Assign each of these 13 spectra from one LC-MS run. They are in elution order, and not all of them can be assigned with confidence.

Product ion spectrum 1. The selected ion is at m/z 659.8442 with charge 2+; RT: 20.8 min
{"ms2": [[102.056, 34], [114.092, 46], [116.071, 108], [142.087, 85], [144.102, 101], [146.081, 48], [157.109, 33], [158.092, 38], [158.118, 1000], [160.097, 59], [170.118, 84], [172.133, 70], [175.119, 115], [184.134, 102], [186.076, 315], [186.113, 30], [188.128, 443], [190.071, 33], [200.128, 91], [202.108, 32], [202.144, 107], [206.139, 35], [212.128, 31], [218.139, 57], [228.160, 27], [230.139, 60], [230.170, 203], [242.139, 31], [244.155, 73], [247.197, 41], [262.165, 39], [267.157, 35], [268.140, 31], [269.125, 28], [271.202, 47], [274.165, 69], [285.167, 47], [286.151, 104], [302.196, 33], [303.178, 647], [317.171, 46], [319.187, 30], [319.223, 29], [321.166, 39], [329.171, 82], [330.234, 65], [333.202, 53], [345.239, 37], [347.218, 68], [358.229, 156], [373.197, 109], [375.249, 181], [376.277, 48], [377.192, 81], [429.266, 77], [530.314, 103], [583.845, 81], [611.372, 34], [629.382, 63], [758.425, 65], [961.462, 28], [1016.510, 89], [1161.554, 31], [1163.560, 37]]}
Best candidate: [+229.1629]-QATVEE[+14.0157]DQR - fair; alternatively [+229.1629]-QATVEED[+14.0157]QR - speculative
Too few site-determining ions to place the modification firmly.
Protein match: Titin (Ttn, A2ASS6) | Protein's organism: Mus musculus
Annotated peaks for the leading candidate: 303.18 (y2); 230.17 (tag ion); 358.23 (b1); 175.12 (y1); 286.15 (y2-NH3); 530.31 (b3); 1016.51 (b7); 429.27 (b2); 330.23 (a1); 758.43 (b5); 629.38 (b4); 285.17 (y2-H2O); 158.09 (y1-NH3); 611.37 (b4-H2O); 102.06 (imm. E); 157.11 (y1-H2O); 961.46 (y8)

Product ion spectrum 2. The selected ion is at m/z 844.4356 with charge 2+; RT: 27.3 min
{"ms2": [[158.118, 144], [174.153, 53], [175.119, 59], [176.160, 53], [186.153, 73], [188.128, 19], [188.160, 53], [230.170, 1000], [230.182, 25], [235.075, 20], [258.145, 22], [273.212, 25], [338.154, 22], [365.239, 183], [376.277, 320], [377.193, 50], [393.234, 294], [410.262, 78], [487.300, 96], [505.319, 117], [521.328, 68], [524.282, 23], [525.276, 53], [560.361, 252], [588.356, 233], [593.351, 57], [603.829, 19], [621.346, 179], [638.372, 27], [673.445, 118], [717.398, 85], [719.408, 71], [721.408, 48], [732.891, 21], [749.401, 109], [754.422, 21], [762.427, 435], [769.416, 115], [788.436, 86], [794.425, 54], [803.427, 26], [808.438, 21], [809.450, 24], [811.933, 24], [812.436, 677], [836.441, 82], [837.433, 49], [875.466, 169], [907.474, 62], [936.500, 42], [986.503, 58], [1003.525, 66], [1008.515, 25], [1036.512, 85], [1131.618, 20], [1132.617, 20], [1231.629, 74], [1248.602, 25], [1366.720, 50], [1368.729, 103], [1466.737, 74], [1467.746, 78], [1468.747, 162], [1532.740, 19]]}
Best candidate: [+229.1629]-YK[+100.0160]QSAEM[+15.9949]EK[+229.1629] - good
Error: +1.5 ppm | Bond coverage: 8 of 8
Annotated peaks: 230.17 (tag ion); 812.44 (precursor-CH4SO++); 376.28 (y1); 393.23 (b1); 588.36 (y3-CH4SO); 365.24 (a1); 621.35 (b2); 875.47 (y6-CH4SO); 505.32 (y2); 749.40 (b3); 788.44 (y5-CH4SO); 717.40 (y4-CH4SO); 1036.51 (b6); 836.44 (b4); 1003.53 (y7-CH4SO); 907.47 (b5); 593.35 (a2); 721.41 (a3); 1008.52 (a6); 1248.60 (b8-CH4SO); 808.44 (a4)

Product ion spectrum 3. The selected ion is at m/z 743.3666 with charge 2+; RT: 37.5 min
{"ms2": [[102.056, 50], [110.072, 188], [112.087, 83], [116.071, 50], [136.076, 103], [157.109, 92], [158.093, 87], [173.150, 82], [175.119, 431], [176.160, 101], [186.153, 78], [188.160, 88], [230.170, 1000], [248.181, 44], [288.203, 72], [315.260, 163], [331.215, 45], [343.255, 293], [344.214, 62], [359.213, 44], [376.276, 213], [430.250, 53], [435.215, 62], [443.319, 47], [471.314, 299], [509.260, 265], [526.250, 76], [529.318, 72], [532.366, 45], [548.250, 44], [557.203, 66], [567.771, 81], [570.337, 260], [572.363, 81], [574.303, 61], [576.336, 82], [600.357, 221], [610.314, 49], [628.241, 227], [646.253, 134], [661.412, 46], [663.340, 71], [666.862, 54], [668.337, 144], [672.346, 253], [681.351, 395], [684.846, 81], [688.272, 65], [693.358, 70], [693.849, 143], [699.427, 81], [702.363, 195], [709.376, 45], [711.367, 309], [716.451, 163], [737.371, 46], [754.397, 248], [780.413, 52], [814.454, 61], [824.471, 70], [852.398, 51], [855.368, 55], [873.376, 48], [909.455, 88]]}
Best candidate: [+229.1629]-IQEVDAQM[+15.9949]LR + a calcium ion in place of two protons (+37.947 Da) (site open) - good
Protein match: Cytochrome b-c1 complex subunit 1, mitochondrial (Uqcrc1, Q9CZ13) | Protein's organism: Mus musculus
Annotated peaks: 230.17 (tag ion); 175.12 (y1); 711.37 (precursor-CH4SO++); 471.31 (b2); 343.26 (b1); 570.34 (y5-CH4SO); 600.36 (b3); 315.26 (a1); 157.11 (y1-H2O); 158.09 (y1-NH3); 112.09 (imm. R-NH3); 572.36 (a3); 699.43 (b4); 288.20 (y2); 852.40 (b5); 102.06 (imm. E); 443.32 (a2)

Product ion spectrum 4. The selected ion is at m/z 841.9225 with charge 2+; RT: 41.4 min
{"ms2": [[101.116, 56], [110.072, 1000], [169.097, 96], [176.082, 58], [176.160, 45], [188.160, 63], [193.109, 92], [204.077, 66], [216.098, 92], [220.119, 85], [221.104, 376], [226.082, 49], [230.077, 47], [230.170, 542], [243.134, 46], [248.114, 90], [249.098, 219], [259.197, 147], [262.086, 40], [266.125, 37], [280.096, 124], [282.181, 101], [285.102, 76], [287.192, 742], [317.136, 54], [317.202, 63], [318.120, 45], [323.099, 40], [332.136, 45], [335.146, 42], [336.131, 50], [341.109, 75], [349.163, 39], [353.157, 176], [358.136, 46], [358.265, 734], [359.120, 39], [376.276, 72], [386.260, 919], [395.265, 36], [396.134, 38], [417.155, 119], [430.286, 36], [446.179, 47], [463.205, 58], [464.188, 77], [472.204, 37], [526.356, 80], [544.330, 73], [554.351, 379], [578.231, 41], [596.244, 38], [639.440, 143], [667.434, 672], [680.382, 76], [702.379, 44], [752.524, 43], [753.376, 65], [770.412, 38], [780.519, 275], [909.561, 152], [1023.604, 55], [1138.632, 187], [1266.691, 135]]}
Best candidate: [+229.1629]-GVPALIENDQHM[+15.9949]N - firm
Error: +0.5 ppm | Bond coverage: 10 of 12 | Protein match: Glycogen debranching enzyme (Agl, F8VPN4) | Protein's organism: Mus musculus | Termini: one end was not made by the enzyme
Annotated peaks: 110.07 (imm. H); 386.26 (b2); 287.19 (b1); 358.27 (a2); 667.43 (b5); 230.17 (tag ion); 554.35 (b4); 780.52 (b6); 1138.63 (b9); 353.16 (y3-CH4SO); 909.56 (b7); 259.20 (a1); 639.44 (a5); 1266.69 (b10); 280.10 (y2); 417.16 (y3); 282.18 (internal PAL); 169.10 (internal PA); 216.10 (y2-CH4SO); 526.36 (a4); 285.10 (internal HM[+15.9949]); 341.11 (internal END-H2O); 1023.60 (b8); 230.08 (internal ND); 243.13 (internal IE); 358.14 (internal NDQ); 702.38 (b11++); 752.52 (a6); 262.09 (y2-H2O); 359.12 (internal END); 596.24 (y5-CH4SO); 472.20 (internal IEND); 266.13 (internal QH); 395.27 (internal PALI)

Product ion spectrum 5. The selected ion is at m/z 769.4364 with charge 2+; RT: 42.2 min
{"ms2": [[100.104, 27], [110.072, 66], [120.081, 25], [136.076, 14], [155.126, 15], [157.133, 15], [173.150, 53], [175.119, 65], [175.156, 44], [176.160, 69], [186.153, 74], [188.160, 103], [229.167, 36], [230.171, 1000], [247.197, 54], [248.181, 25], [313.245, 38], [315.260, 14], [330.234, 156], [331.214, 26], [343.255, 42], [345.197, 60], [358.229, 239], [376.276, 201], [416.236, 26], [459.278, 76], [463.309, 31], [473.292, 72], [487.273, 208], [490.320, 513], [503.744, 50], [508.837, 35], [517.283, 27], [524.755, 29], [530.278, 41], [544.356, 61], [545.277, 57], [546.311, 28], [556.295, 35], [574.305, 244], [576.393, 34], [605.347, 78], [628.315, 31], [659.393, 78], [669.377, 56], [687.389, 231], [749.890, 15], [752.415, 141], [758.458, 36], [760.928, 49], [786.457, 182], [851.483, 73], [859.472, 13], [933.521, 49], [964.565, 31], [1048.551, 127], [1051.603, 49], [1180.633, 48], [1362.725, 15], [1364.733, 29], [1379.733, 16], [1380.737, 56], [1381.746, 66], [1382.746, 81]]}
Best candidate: [+229.1629]-QESLVFDNK[+229.1629] - firm
Error: +1.9 ppm | Bond coverage: 8 of 8 | Protein match: Alpha-actinin-3 (Actn3, O88990) | Protein's organism: Mus musculus | Termini: one end was not made by the enzyme
Annotated peaks: 230.17 (tag ion); 490.32 (y2); 574.31 (b3); 358.23 (b1); 687.39 (b4); 487.27 (b2); 376.28 (y1); 786.46 (b5); 330.23 (a1); 752.42 (y4); 1048.55 (b7); 659.39 (a4); 605.35 (y3); 459.28 (a2); 851.48 (y5); 473.29 (y2-NH3); 669.38 (b4-H2O); 1051.60 (y7); 760.93 (precursor-NH3++); 933.52 (b6); 1180.63 (y8); 758.46 (a5); 556.30 (b3-H2O); 964.57 (y6); 546.31 (a3); 120.08 (imm. F)

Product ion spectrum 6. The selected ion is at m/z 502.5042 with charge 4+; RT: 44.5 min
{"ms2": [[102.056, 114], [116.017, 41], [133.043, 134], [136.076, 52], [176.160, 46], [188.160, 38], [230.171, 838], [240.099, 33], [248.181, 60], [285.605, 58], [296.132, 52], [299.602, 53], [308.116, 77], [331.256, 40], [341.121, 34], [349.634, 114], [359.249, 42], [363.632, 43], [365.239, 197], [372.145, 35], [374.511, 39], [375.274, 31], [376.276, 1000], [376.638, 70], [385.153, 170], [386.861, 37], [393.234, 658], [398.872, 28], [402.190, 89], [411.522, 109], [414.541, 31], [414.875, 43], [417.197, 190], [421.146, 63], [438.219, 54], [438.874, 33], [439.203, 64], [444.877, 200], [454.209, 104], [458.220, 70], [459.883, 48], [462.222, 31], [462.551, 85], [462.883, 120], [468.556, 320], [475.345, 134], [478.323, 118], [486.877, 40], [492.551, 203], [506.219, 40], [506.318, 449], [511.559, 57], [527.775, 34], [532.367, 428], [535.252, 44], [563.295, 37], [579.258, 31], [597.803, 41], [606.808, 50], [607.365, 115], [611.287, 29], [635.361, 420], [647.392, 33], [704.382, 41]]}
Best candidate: [+229.1629]-YLEC[+57.0215]SALQQDGVK[+229.1629], carrying a calcium ion in place of two protons (+37.947 Da) at an undetermined site - good
Protein match: Rho-related GTP-binding protein RhoG (Rhog, P84096) | Protein's organism: Mus musculus
Annotated peaks: 376.28 (y1); 230.17 (tag ion); 393.23 (b1); 506.32 (b2); 532.37 (y3); 635.36 (b3); 365.24 (a1); 133.04 (imm. C(cam)); 475.35 (y2); 478.32 (a2); 607.37 (a3); 102.06 (imm. E); 136.08 (imm. Y); 606.81 (y9++); 359.25 (y1-NH3); 597.80 (y9-H2O++); 563.30 (y8++); 527.78 (y7++)

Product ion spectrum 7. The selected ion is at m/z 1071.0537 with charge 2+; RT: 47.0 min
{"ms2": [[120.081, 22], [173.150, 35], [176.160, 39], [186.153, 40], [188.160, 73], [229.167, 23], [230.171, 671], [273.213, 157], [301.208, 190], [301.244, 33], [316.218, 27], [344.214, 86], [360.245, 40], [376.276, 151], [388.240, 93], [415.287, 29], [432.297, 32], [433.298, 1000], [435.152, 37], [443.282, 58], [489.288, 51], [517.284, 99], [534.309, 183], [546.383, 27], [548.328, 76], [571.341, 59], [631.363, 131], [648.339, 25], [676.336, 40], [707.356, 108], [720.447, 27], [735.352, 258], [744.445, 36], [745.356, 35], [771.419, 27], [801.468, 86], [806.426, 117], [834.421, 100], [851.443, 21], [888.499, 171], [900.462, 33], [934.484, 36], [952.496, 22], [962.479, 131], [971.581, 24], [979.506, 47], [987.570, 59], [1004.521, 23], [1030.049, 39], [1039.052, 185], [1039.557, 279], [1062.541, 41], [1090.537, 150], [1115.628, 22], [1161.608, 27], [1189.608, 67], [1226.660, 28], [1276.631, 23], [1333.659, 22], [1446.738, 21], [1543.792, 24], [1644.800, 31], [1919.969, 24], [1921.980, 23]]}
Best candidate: [+229.1629]-ASEW[+31.9898]VQQVSGLM[+15.9949]DGK[+229.1629] - good
Error: +2.4 ppm | Bond coverage: 14 of 14 | Protein match: Alanine--tRNA ligase, cytoplasmic (Aars1, Q8BGQ7) | Protein's organism: Mus musculus
Annotated peaks: 433.30 (y2); 230.17 (tag ion); 1039.56 (precursor-CH4SO++ 13C); 735.35 (b4); 301.21 (b1); 1039.05 (precursor-CH4SO++); 888.50 (y7-CH4SO); 273.21 (a1); 376.28 (y1); 1090.54 (b7); 631.36 (y4-CH4SO); 962.48 (b6); 806.43 (a5); 707.36 (a4); 834.42 (b5); 517.28 (b3); 388.24 (b2); 801.47 (y6-CH4SO); 548.33 (y3); 1189.61 (b8); 987.57 (y8-CH4SO); 489.29 (a3); 1062.54 (precursor-NH3++); 360.25 (a2); 435.15 (internal SEW[+31.9898]); 934.48 (y7-H2O); 744.45 (y5-CH4SO); 1644.80 (b13-CH4SO); 415.29 (y2-H2O); 1161.61 (y9-H2O); 1276.63 (b9); 1115.63 (y9-CH4SO); 952.50 (y7); 1333.66 (b10); 1446.74 (b11)

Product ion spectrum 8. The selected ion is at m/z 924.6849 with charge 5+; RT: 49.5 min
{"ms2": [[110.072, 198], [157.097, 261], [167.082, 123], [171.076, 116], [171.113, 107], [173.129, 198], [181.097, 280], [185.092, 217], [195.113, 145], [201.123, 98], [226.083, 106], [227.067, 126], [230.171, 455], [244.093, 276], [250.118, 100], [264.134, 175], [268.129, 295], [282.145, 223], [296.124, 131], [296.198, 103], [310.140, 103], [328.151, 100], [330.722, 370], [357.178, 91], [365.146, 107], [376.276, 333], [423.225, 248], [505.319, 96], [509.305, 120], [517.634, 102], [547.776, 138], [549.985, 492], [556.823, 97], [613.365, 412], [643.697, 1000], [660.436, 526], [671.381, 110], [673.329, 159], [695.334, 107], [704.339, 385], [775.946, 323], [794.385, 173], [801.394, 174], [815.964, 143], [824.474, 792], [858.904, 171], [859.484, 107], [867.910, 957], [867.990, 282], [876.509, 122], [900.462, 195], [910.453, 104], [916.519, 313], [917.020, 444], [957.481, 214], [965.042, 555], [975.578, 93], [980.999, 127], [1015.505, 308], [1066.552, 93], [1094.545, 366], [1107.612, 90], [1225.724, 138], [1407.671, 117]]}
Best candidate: [+229.1629]-AENEAGVGHPSEPTEILSIEDPTSPPSPPLDLHVTDAGRK[+229.1629] isolated at M+1 - firm
Bond coverage: 20 of 39 | Protein match: Titin (Ttn, A2ASS6) | Protein's organism: Mus musculus
Annotated peaks: 643.70 (y16+++); 867.91 (b15++); 824.47 (y13++); 965.04 (y16++); 660.44 (y4); 549.99 (y13+++); 230.17 (tag ion); 917.02 (y15++ 13C); 613.37 (y9++); 704.34 (b12++); 330.72 (y4++); 1094.55 (b9); 376.28 (y1); 775.95 (y12++); 916.52 (y15++); 1015.51 (b18-H2O++); 867.99 (y14++); 244.09 (internal EN); 157.10 (internal GV); 423.23 (internal PPLD); 282.15 (internal SPP); 185.09 (internal PS); 957.48 (b8); 110.07 (imm. H); 173.13 (internal LS-CO); 900.46 (b7); 264.13 (internal SPP-H2O); 801.39 (b6); 794.39 (b14-H2O++); 858.90 (b15-H2O++); 673.33 (b4); 195.11 (internal PP); 815.96 (y13-NH3++); 547.78 (b9++); 1225.72 (y9); 981.00 (b17++); 167.08 (internal PS-H2O); 876.51 (y6); 1407.67 (b12); 695.33 (b12-H2O++); 859.48 (y6-NH3); 226.08 (internal EN-H2O); 310.14 (internal EPT-H2O); 517.63 (y12+++); 328.15 (internal EPT); 201.12 (internal LS); 556.82 (y8++); 1066.55 (a9); 975.58 (y7); 357.18 (internal EAGV); 1107.61 (y19++)

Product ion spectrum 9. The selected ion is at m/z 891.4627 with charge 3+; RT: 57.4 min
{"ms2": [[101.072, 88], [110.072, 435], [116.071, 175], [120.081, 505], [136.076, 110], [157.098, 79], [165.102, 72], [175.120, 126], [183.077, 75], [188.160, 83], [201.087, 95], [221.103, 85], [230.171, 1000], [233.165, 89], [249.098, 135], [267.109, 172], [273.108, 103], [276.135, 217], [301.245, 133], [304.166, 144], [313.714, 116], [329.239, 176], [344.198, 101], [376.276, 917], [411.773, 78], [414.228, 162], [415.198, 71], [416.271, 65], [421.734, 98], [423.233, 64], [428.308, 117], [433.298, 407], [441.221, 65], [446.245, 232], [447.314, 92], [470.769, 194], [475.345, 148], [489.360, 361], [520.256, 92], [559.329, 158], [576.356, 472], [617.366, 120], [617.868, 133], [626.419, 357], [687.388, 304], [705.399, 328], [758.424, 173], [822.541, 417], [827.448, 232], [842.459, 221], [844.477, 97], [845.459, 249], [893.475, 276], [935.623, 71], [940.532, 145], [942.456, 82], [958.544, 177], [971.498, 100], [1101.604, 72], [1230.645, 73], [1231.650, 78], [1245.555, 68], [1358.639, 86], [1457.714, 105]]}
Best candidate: [+229.1629]-SELQASLE[+14.0157]EAEASLEHEE[+14.0157]GK[+229.1629] - good; alternatively [+229.1629]-SELQASLEE[+14.0157]AEASLEHEE[+14.0157]GK[+229.1629] - speculative
Too few site-determining ions to place the modification firmly.
Error: +2.6 ppm | Bond coverage: 14 of 19 | Protein match: Myosin-4 (Myh4, Q5SX39) | Protein's organism: Mus musculus
Annotated peaks for the leading candidate: 230.17 (tag ion); 376.28 (y1); 576.36 (y3); 110.07 (imm. H); 433.30 (y2); 705.40 (y4); 687.39 (b4); 845.46 (b6); 446.25 (b2); 827.45 (b6-H2O); 842.46 (y5); 958.54 (b7); 758.42 (b5); 267.11 (internal EH); 559.33 (b3); 940.53 (b7-H2O); 249.10 (internal EH-H2O); 273.11 (internal E[+14.0157]E); 344.20 (y4-H2O++); 971.50 (y6); 421.73 (y5++); 201.09 (internal EA); 101.07 (imm. Q); 1231.65 (b9 13C); 183.08 (internal EA-H2O); 1230.65 (b9); 1101.60 (b8); 416.27 (y2-NH3)

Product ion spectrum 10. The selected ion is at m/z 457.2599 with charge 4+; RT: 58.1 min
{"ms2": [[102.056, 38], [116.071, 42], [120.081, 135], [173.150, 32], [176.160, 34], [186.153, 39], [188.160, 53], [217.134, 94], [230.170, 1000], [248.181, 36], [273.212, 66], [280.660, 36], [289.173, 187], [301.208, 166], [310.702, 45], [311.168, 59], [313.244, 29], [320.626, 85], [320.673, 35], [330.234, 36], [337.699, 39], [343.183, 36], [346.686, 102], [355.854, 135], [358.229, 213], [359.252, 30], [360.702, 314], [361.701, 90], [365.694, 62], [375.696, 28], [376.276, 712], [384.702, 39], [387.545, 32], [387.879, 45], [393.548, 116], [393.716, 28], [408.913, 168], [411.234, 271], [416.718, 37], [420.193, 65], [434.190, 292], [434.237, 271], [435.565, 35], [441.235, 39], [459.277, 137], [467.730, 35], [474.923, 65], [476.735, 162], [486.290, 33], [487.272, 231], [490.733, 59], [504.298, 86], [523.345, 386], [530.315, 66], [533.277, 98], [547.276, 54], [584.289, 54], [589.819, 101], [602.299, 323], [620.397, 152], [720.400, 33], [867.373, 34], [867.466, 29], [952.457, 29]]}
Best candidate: [+229.1629]-AGEDVQLLIPFK[+229.1629] + a calcium ion in place of two protons (+37.947 Da) (site open) - good
Protein match: Titin (Ttn, A2ASS6) | Protein's organism: Mus musculus
Annotated peaks: 230.17 (tag ion); 376.28 (y1); 523.35 (y2); 487.27 (b3); 358.23 (b2); 301.21 (b1); 620.40 (y3); 459.28 (a3); 120.08 (imm. F); 273.21 (a1); 310.70 (y3++); 102.06 (imm. E); 330.23 (a2); 867.37 (b6); 359.25 (y1-NH3)

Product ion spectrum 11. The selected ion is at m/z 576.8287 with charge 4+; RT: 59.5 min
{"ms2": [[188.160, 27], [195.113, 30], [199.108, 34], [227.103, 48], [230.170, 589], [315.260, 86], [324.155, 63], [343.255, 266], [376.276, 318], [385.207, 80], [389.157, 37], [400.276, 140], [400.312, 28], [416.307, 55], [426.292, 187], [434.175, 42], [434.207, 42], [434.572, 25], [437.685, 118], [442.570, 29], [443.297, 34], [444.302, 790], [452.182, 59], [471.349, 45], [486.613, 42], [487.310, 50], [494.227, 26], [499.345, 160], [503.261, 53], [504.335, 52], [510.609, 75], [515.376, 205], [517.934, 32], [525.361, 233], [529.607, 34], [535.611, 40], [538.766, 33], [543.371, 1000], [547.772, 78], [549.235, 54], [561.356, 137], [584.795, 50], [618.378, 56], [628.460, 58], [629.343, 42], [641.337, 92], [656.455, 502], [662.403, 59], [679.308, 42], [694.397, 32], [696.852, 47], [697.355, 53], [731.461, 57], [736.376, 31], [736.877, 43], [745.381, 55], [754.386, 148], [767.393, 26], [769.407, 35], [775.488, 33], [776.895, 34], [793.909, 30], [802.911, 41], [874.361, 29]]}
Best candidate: [+229.1629]-LTVLPPELGNLDLTGQK[+229.1629] + a calcium ion in place of two protons (+37.947 Da) (site open) - good
Protein match: Ras suppressor protein 1 (Rsu1, Q01730) | Protein's organism: Mus musculus
Annotated peaks: 543.37 (b3); 444.30 (b2); 230.17 (tag ion); 656.46 (b4); 376.28 (y1); 343.26 (b1); 525.36 (b3-H2O); 515.38 (a3); 426.29 (b2-H2O); 561.36 (y3); 315.26 (a1); 324.16 (internal PPE); 662.40 (y4); 628.46 (a4); 416.31 (a2); 504.34 (y2); 487.31 (y2-NH3); 227.10 (internal PE); 199.11 (internal PE-CO); 775.49 (y5); 195.11 (internal PP); 767.39 (y12-H2O++)

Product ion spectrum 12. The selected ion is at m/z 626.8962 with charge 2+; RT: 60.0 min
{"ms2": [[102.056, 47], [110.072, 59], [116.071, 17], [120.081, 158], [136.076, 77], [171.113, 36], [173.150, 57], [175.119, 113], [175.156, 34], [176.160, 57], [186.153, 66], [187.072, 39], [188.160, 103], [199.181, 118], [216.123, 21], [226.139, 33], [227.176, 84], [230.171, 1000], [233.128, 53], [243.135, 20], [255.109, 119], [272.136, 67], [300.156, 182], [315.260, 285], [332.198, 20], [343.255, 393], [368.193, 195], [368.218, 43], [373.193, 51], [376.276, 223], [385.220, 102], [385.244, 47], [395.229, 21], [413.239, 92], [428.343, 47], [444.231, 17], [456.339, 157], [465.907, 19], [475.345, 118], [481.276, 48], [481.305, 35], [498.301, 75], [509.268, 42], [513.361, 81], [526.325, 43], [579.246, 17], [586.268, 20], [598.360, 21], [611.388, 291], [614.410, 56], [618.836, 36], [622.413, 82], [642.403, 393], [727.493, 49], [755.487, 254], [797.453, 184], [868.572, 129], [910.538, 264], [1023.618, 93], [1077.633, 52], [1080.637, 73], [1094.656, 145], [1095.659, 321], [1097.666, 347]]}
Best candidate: [+229.1629]-LLGELILD[-18.0106]R - tentative; alternatively [+229.1629]-LLGELLLD[-18.0106]R - tentative
Leucine and isoleucine cannot be told apart here.
Annotated peaks for the leading candidate: 230.17 (tag ion); 343.26 (b1); 642.40 (b4); 611.39 (y5); 315.26 (a1); 910.54 (y8); 755.49 (b5); 368.19 (y3-NH3); 797.45 (y7); 300.16 (internal LGE); 456.34 (b2); 868.57 (b6); 255.11 (y2-NH3); 199.18 (internal LI-CO); 175.12 (y1); 385.22 (y3); 413.24 (internal LGEL); 227.18 (internal LI); 513.36 (b3); 498.30 (y4); 272.14 (y2); 614.41 (a4); 727.49 (a5); 481.28 (y4-NH3); 428.34 (a2); 102.06 (imm. E); 187.07 (internal GE); 171.11 (internal LG); 243.14 (internal EL)

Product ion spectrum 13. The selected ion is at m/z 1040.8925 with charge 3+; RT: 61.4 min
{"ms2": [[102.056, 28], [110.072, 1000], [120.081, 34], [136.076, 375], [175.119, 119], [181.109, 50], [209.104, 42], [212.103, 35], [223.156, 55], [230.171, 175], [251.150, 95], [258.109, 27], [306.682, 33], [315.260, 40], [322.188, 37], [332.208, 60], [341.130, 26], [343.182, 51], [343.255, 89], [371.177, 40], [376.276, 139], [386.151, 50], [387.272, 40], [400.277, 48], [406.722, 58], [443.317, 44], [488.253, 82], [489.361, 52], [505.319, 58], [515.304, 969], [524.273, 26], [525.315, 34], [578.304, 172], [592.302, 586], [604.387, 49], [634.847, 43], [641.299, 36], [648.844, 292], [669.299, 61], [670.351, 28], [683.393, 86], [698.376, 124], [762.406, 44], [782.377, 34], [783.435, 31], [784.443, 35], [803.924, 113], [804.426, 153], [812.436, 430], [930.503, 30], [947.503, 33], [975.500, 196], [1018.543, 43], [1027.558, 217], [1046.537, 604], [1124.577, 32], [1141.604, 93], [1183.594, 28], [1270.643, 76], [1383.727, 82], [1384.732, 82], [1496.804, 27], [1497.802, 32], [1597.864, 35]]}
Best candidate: [+229.1629]-LGDPAEYAHLVQTIIENPFLN[-17.0265]GEVIR - fair
Annotated peaks: 110.07 (imm. H); 515.30 (b3); 1046.54 (b8); 592.30 (b9++); 812.44 (b6); 136.08 (imm. Y); 648.84 (b10++); 1027.56 (y9); 975.50 (b7); 230.17 (tag ion); 804.43 (b13-H2O++ 13C); 698.38 (b11++); 175.12 (y1); 803.92 (b13-H2O++); 251.15 (internal HL); 1141.60 (y10); 343.26 (b1); 683.39 (b5); 1384.73 (y12 13C); 1383.73 (y12); 1270.64 (y11); 669.30 (internal PAEYAH); 223.16 (internal HL-CO); 181.11 (internal AH-CO); 400.28 (b2); 762.41 (b12++); 1018.54 (a8); 209.10 (internal AH); 315.26 (a1); 387.27 (y3); 322.19 (internal AHL); 212.10 (internal NP); 1597.86 (y14); 784.44 (a6); 120.08 (imm. F); 947.50 (a7); 1497.80 (y13 13C); 1124.58 (y10-NH3); 783.44 (y7); 930.50 (y8); 670.35 (y6); 102.06 (imm. E); 1183.59 (b9); 1496.80 (y13)

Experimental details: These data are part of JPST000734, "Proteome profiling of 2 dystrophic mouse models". Organism(s): Mus musculus. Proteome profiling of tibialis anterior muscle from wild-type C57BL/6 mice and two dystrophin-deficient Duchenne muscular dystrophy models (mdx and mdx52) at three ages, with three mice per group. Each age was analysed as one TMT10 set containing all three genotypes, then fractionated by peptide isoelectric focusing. The sample: strain: C57BL/6 background; material: tibialis anterior muscle; health: mixed: healthy and Duchenne muscular dystrophy models; time: 16 weeks of age; multiplexed genotypes: wild type, mdx, mdx52 (3 mice each); fraction: IEF fraction 38. enzyme=trypsin. Fragmentation: HCD; instrument: Q Exactive.